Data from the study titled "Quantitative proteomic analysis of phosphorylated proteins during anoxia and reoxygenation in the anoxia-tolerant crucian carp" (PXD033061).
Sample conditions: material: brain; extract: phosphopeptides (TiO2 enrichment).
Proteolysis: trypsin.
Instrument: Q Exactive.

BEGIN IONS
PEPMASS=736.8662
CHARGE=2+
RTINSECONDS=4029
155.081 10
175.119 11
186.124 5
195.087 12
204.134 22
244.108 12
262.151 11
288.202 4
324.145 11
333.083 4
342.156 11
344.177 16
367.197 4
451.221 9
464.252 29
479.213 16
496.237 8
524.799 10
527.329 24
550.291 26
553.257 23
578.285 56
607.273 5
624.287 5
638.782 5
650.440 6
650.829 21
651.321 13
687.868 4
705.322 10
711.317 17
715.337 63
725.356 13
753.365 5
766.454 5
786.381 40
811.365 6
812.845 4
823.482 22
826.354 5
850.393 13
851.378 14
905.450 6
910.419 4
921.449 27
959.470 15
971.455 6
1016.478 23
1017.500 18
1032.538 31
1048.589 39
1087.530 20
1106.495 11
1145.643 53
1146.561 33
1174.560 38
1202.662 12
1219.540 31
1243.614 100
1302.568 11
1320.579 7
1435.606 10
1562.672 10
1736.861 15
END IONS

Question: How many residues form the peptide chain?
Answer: The peptide has 15 residues.

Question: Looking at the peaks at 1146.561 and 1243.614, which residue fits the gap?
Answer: The separation is 97.053, consistent with proline (P) at residue mass 97.053.

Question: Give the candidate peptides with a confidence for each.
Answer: TAGPPQGGLS[Phospho]PAAIR - 0.99

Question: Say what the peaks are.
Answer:
| m/z | ion |
|---|---|
| 155.081 | b2-H2O |
| 175.119 | y1 |
| 288.202 | y2 |
| 524.799 | y11-H3PO4²⁺ |
| 527.329 | y5 |
| 650.829 | y13²⁺ |
| 687.868 | precursor-H3PO4²⁺ |
| 766.454 | y8-H3PO4 |
| 823.482 | y9-H3PO4 |
| 921.449 | y9 |
| 1048.589 | y11-H3PO4 |
| 1145.643 | y12-H3PO4 |
| 1146.561 | y11 |
| 1202.662 | y13-H3PO4 |
| 1243.614 | y12 |

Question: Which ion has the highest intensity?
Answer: m/z 1243.614: y12, the last 12 residues (PPQGGLSPAAIR), charge 1+.

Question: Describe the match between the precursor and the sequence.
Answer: Calc. m/z 736.8665, error -0.4 ppm.